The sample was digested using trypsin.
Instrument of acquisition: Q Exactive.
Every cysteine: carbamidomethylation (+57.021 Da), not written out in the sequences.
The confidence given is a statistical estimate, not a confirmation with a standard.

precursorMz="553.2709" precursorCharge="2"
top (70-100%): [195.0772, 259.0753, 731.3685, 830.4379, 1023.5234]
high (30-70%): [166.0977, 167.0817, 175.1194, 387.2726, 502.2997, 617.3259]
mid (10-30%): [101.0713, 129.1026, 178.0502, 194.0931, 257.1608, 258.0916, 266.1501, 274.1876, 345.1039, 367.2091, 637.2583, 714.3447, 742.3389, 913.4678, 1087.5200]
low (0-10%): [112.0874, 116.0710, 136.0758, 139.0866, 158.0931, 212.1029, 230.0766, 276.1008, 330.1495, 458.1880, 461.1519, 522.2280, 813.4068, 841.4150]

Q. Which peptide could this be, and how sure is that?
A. QM[Oxidation]VNDDLVR, confident, 99%

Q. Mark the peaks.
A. 175.1194 (y1+); 274.1876 (y2+); 387.2726 (y3+); 502.2997 (y4+); 617.3259 (y5+); 731.3685 (y6+); 830.4379 (y7+); 276.1008 (b2+); 158.0931 (y1-NH3+); 257.1608 (y2-NH3+); 714.3447 (y6-NH3+); 813.4068 (y7-NH3+); 212.1029 (b2-CH4SO+); 258.0916 (b2-H2O+); 259.0753 (b2-NH3+); 101.0713 (a1+); 230.0766 (internal ND); 345.1039 (internal NDD); 458.1880 (internal NDDL); 112.0874 (Imm-R-NH3)